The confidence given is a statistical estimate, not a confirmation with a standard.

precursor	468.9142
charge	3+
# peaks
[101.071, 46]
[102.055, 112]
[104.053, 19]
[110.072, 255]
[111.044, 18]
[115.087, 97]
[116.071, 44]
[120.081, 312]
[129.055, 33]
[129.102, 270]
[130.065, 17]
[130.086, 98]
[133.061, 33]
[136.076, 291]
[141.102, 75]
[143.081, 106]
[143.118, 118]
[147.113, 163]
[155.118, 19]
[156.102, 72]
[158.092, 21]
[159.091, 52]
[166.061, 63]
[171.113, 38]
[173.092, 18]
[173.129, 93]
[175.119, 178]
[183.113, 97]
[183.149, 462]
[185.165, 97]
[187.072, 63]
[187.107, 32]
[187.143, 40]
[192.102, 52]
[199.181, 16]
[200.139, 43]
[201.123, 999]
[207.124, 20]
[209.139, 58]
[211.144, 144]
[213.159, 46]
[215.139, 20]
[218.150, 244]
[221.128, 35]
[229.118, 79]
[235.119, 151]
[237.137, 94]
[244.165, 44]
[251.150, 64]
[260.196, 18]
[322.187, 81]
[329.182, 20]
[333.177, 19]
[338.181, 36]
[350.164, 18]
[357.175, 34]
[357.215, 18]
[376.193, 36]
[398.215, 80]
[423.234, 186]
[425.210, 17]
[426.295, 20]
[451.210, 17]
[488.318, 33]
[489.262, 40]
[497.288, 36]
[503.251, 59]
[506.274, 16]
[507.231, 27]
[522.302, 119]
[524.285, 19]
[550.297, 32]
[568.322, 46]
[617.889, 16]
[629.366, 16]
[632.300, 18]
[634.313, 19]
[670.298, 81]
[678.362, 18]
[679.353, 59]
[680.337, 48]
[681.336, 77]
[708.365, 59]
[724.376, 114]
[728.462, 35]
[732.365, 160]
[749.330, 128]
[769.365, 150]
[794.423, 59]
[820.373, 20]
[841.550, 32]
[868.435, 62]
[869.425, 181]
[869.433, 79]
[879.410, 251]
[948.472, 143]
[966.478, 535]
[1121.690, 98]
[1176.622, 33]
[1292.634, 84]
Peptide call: DIPIPHGWGVDAK
Certainty: secure
Not ruled out: none found
Modifications: none | Precursor mass error: +0.7 ppm | Cleavages seen: 8 of 12 | Organism: Nematostella vectensis | Observed mass: 1403.721 Da
Labelled peaks:
110.07: H immonium
129.10: y1-H2O
130.09: y1-NH3
147.11: y1
159.09: W immonium
200.14: y2-H2O
201.12: a2
218.15: y2
229.12: b2
333.18: y3
489.26: y5
634.31: internal PHGWGV
732.37: y7
869.43: y8
948.47: y9-H2O
966.48: y9
1176.62: y11

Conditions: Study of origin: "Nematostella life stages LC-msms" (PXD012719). Species: Nematostella vectensis. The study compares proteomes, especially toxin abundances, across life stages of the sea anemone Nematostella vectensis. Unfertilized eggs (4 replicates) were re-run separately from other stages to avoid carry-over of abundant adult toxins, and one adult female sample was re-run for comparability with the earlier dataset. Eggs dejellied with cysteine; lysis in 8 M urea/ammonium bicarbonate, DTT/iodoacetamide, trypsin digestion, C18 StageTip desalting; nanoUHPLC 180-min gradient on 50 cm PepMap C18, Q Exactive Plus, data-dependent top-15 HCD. Enzyme used for proteolysis: trypsin. Note that fragments of known charge are reported as if singly charged.